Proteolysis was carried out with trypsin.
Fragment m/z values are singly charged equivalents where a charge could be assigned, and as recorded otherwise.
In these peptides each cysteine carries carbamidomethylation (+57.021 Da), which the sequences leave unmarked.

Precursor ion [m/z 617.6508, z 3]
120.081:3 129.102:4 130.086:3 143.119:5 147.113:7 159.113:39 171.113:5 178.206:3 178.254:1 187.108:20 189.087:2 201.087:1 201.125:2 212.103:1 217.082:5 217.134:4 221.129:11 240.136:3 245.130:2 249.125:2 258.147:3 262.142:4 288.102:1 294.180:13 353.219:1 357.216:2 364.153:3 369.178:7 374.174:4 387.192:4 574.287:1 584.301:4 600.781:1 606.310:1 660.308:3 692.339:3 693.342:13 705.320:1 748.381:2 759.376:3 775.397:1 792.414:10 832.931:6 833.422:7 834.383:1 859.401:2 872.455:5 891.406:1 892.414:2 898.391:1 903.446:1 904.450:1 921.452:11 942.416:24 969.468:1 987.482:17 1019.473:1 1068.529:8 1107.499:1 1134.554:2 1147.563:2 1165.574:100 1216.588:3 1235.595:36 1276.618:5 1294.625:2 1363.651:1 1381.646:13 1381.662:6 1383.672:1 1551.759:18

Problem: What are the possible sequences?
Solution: SVLGISEPFEVSSKEDK
Certainty: secure, 99%
Could also be: n/a

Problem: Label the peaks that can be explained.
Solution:
120.081,F immonium
129.102,y1-H2O
130.086,y1-NH3
143.119,LG-CO internal
147.113,y1
159.113,a2
171.113,LG internal
187.108,b2
189.087,SE-CO internal
201.125,IS internal
217.082,SE internal
217.134,PF-CO internal
240.136,KE-H2O internal
245.130,PF internal
258.147,KE internal
262.142,y2
357.216,b4
374.174,EPF internal
574.287,y10-H2O++
606.310,y5
693.342,y6
775.397,y7-NH3
792.414,y7
832.931,y15++
903.446,y8-H2O
921.452,y8
1068.529,y9
1147.563,y10-H2O
1165.574,y10
1276.618,y11-H2O
1294.625,y11
1363.651,y12-H2O
1381.646,y12
1551.759,y14

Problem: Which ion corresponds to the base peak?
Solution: Ion: y10. m/z: 1165.574. Corresponds to the last 10 residues (PFEVSSKEDK), charge 1+.